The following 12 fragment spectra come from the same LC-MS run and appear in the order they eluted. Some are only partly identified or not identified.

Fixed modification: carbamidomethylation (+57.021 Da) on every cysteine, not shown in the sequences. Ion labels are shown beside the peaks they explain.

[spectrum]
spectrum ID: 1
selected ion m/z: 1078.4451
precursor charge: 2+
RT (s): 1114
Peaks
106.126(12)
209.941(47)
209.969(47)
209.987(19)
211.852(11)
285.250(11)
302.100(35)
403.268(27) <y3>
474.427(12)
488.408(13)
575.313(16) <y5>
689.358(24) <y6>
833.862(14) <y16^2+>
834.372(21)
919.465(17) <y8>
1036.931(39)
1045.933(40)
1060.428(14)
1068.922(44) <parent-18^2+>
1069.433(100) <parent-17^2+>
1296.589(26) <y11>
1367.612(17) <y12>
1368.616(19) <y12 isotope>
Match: EEDDNGGAATM(ox)ETENGDQKK picked at isotope +1 (0.85)
Chemical formula: C82H131N25O41S
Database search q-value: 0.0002
Residues whose order the peaks leave open: E1-D4, N5-A8, T10-E12, T13-E14, G16-D17, Q18-K20

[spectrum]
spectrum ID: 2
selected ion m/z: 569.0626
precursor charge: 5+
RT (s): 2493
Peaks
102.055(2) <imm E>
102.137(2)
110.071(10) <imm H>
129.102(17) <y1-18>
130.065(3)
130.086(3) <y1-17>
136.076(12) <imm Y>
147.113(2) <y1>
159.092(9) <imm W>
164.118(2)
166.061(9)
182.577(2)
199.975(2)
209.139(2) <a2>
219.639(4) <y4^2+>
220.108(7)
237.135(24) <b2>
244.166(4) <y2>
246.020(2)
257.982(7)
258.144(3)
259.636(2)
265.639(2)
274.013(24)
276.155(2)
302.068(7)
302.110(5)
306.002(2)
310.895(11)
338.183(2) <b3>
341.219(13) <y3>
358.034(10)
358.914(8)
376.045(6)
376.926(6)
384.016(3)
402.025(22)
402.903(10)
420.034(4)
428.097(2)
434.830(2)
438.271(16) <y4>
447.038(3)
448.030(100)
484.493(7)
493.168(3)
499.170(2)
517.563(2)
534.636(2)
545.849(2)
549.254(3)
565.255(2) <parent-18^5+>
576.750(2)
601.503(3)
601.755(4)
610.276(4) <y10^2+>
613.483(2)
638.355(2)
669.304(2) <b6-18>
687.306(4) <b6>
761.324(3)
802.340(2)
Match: VHTGYEWNKYNQTHYDHDNPPPK picked at isotope +1 (0.85)
Chemical formula: C128H174N36O39
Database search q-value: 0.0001
Residues whose order the peaks leave open: V1-H2, G4-E6, W7-T13, H14-N19

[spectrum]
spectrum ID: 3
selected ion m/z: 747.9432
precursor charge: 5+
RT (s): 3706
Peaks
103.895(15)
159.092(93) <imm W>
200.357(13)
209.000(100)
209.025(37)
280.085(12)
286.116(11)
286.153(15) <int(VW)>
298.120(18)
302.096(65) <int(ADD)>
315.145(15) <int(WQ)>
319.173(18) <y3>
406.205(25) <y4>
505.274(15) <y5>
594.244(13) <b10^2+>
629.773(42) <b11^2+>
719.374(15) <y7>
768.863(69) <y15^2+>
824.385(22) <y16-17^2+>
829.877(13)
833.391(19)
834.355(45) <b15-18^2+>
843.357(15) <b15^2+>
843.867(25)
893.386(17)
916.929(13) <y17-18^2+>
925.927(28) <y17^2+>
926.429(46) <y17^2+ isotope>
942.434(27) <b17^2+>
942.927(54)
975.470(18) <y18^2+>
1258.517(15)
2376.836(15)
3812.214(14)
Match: TKHTESVECDAPENSVVWQSSADDDKVDVVSGSR picked at isotope +2 (0.65); or TKHTESVECDAPEN(deam)SVVWQSSADDDKVDVVSGSR picked at isotope +1 (0.25)

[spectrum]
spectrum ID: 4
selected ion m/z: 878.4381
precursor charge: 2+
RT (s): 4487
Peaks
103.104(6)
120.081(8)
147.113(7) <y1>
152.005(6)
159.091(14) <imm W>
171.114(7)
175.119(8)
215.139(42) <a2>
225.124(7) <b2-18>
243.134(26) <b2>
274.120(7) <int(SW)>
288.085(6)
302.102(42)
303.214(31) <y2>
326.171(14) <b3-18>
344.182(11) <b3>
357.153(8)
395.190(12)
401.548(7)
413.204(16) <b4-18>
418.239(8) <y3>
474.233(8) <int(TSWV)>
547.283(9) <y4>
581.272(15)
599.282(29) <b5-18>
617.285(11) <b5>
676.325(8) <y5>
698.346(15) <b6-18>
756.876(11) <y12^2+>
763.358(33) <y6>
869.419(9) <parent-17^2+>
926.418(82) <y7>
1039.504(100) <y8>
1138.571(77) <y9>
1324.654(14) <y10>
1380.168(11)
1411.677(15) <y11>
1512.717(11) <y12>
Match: ELTSWVIYSEEDRK picked at isotope +1 (0.99)
Chemical formula: C78H119N19O27
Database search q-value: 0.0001
Residues whose order the peaks leave open: E1-L2

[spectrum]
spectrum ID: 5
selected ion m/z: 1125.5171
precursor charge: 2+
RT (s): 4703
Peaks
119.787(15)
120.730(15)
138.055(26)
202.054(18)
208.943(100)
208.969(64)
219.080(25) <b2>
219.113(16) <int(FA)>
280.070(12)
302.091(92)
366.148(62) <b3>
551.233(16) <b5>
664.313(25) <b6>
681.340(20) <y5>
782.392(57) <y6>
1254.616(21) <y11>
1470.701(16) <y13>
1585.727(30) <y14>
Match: AM(ox)FANIDTDNSGTITYEELK picked at isotope +1 (0.90)
Chemical formula: C96H149N23O37S
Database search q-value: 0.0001
Residues whose order the peaks leave open: A1-M2, A4-N5, T8-D9, N10-I14, Y16-K20

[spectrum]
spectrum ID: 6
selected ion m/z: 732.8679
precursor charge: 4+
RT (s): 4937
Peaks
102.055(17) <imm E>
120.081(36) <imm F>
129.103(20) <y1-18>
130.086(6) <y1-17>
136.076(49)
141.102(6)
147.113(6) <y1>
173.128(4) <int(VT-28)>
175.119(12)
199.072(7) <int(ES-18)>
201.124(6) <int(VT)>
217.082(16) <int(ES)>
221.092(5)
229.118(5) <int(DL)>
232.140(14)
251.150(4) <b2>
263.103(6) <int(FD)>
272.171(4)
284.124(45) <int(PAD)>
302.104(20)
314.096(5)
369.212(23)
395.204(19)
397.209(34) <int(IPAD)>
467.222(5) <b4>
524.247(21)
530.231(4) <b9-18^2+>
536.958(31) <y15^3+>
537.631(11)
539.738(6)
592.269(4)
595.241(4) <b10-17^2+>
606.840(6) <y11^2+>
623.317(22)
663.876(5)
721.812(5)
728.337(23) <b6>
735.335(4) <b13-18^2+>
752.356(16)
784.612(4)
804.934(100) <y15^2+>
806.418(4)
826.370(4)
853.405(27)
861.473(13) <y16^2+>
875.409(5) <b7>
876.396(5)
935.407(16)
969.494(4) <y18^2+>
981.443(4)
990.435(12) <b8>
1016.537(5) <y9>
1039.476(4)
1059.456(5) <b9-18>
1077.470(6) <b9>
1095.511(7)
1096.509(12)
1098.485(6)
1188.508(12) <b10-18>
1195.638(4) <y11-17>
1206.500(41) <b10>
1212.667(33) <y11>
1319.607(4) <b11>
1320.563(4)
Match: HLESFNFDSEIPADLPVTSSSHELKK picked at isotope +1 (0.90)
Chemical formula: C130H199N33O44
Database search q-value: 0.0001
Residues whose order the peaks leave open: H1-L2, E3-S4, F5-N6, P12-L15, P16-V17, T18-K25

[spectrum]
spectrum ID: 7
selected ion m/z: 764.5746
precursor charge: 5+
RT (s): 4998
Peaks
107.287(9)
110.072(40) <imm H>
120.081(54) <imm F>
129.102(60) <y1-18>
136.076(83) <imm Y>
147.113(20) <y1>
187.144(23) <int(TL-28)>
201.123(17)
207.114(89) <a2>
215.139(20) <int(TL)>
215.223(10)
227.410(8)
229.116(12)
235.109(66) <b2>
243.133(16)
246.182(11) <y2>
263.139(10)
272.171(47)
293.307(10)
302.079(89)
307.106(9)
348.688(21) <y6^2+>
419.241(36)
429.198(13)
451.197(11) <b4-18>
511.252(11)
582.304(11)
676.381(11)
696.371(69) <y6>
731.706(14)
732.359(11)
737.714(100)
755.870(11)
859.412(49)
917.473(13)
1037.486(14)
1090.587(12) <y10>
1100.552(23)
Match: YAFSGSSGDTSAEFEKDDYTLTLIKPSPIPSHEVK picked at isotope +2 (0.60)

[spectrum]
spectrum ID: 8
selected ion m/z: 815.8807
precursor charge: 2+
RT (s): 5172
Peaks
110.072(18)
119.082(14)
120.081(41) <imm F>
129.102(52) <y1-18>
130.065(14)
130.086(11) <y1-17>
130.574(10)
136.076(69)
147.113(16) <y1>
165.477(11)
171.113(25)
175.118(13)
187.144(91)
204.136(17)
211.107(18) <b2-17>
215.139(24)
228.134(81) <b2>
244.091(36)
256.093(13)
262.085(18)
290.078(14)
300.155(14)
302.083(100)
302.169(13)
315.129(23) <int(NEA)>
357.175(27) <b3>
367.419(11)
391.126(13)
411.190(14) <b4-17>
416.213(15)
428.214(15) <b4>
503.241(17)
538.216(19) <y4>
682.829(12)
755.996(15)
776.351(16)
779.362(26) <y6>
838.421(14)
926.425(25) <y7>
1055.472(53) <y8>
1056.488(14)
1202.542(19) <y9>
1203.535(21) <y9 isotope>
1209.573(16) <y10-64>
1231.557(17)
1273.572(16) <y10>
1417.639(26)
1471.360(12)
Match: LNEAFEFLQEM(ox)DK picked at isotope +1 (0.99)
Chemical formula: C72H108N16O25S
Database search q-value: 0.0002
Residues whose order the peaks leave open: L1-N2, L8-Q9, E10-D12

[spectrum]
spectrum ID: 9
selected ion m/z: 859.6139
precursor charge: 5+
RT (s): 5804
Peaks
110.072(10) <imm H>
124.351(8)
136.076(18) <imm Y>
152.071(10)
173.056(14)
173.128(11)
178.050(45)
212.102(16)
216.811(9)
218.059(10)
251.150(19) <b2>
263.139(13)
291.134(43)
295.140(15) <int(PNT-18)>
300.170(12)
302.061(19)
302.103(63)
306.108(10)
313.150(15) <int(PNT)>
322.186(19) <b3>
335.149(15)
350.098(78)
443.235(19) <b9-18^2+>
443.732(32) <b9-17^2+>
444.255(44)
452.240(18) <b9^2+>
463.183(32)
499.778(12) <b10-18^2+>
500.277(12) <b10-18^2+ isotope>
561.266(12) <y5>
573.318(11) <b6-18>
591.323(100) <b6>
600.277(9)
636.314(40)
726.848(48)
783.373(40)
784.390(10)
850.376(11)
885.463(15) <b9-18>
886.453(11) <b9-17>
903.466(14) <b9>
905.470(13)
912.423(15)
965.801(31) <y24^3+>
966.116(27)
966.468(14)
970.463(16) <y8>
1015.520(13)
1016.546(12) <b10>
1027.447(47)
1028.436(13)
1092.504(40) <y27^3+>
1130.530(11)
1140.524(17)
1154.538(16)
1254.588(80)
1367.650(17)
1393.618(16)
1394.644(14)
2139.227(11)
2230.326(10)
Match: HLAPTAPNTLGCYPFTDRDPFLIETCPHVYFVGNQDK picked at isotope +3 (0.60)

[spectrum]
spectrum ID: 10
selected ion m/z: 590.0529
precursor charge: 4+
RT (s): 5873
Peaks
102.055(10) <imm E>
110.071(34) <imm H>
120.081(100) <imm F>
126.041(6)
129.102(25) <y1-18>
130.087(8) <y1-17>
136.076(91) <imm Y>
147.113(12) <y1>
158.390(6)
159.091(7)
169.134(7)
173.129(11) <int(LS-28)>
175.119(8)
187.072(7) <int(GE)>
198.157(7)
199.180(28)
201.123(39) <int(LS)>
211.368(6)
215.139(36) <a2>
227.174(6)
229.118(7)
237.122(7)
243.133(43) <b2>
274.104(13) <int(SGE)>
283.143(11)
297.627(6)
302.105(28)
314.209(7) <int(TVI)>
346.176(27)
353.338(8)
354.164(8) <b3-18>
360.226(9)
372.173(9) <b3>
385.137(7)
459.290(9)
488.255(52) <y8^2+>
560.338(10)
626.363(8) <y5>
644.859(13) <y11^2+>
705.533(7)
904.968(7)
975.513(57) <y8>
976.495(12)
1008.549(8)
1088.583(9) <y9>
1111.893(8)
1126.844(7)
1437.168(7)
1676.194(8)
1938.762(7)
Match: LEELSGEFYTVIPHDFGFKK picked at isotope +1 (0.90)
Chemical formula: C112H162N24O32
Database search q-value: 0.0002
Residues whose order the peaks leave open: L1-E2, L4-Y9, T10-V11, P13-D15, F16-K19

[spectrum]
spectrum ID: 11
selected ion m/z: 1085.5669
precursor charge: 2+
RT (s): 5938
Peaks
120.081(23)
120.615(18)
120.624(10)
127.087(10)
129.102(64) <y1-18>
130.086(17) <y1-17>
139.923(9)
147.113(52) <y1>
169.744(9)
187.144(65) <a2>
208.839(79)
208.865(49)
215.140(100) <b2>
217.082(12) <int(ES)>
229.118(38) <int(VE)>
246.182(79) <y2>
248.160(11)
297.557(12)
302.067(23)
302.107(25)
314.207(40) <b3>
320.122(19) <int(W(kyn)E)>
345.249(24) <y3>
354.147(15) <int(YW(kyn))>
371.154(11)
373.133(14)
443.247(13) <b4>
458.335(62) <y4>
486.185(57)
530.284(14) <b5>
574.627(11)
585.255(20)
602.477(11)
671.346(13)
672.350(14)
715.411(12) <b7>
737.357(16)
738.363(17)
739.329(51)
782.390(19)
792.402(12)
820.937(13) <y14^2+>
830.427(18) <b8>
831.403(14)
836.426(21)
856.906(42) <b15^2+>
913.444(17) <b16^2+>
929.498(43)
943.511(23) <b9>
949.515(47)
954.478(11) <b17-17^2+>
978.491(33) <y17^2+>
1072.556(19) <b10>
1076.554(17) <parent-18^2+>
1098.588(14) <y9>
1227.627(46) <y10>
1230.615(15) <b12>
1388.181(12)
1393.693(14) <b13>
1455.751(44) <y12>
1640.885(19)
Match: TLVESGKDIESAYW(kyn)ELVVK (0.90)
Chemical formula: C98H156N22O33
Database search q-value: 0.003
Residues whose order the peaks leave open: T1-L2, G6-K7, S11-A12, W14-E15

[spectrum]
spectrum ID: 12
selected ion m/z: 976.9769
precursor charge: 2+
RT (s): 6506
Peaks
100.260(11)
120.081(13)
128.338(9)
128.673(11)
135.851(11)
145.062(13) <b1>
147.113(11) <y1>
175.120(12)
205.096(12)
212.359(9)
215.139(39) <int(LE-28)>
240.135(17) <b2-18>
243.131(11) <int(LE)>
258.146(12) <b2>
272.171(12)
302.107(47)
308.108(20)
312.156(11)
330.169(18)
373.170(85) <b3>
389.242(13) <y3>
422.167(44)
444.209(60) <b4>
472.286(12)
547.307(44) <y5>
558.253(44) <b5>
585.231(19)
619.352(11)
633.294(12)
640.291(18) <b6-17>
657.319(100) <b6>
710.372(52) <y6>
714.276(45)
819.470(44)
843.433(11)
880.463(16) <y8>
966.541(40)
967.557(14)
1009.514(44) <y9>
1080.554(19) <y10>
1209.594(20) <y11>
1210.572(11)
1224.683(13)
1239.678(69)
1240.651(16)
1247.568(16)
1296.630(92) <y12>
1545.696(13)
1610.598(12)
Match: (carb)-TIDANVSEAEGIYSALEK (0.85)
Chemical formula: C83H133N21O33
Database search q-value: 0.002
Residues whose order the peaks leave open: G11-I12, S14-A15, L16-E17

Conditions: Source species: Arabidopsis thaliana. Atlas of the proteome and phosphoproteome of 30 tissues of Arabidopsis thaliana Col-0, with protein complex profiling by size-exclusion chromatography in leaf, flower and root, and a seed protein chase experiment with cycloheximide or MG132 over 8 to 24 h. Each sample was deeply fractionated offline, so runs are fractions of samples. The peptides result from digestion with trypsin. Spectra were acquired by HCD fragmentation; the instrument was Q Exactive HF.